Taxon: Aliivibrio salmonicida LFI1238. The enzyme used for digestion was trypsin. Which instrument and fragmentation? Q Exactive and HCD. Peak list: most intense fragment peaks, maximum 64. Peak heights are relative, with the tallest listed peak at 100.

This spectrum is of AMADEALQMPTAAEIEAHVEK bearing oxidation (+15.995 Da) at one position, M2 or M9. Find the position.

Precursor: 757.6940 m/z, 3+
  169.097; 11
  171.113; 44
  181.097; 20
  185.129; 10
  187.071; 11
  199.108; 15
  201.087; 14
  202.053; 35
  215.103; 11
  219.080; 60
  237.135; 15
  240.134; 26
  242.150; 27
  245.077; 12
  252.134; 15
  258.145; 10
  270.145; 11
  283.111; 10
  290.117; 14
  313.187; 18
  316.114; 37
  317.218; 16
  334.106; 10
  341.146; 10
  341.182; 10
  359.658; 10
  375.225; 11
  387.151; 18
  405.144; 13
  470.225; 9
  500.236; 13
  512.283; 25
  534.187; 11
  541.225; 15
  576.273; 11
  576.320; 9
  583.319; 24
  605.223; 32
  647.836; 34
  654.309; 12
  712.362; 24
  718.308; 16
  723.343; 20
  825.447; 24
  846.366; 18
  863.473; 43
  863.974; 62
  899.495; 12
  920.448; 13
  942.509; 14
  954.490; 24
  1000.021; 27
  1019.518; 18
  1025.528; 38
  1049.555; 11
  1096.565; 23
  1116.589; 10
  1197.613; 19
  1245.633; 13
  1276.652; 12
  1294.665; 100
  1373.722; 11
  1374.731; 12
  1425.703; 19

b2+ at 219.080, b6+ at 605.223 and y13+ at 1425.703 can be matched with the modification on M2, but not with it on M9. The location is M2: AM(ox)ADEALQMPTAAEIEAHVEK.

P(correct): 99%
Peaks accounted for: 181.097 = internal PT-H2O | 185.129 = internal AL | 187.071 = internal AD | 199.108 = internal PT | 201.087 = internal EA | 219.080 = b2+ | 237.135 = internal HV | 242.150 = internal LQ | 245.077 = internal DE | 252.134 = internal PTA-H2O | 258.145 = y2-H2O+ | 270.145 = internal PTA | 290.117 = b3+ | 313.187 = internal ALQ | 316.114 = internal ADE | 334.106 = internal M(ox)AD | 341.146 = b4-CH4SO+ | 341.182 = internal PTAA | 375.225 = y3+ | 387.151 = internal ADEA | 405.144 = b4+ | 470.225 = internal PTAAE | 512.283 = y4+ | 534.187 = b5+ | 541.225 = b6-CH4SO+ | 583.319 = y5+ | 605.223 = b6+ | 647.836 = y12++ | 654.309 = b7-CH4SO+ | 712.362 = y6+ | 718.308 = b7+ | 825.447 = y7+ | 846.366 = b8+ | 954.490 = y8+ | 1025.528 = y9+ | 1096.565 = y10+ | 1197.613 = y11+ | 1276.652 = y12-H2O+ | 1294.665 = y12+ | 1425.703 = y13+
Looks chimeric with: GLVDSAPAALKEGVDKAEAEGLK, 3+, precursor 756.74. Ions: 171.113 = b2+ | 317.218 = y3+ | 1116.589 = y11+ | 1245.633 = y12+ | 1373.722 = y13+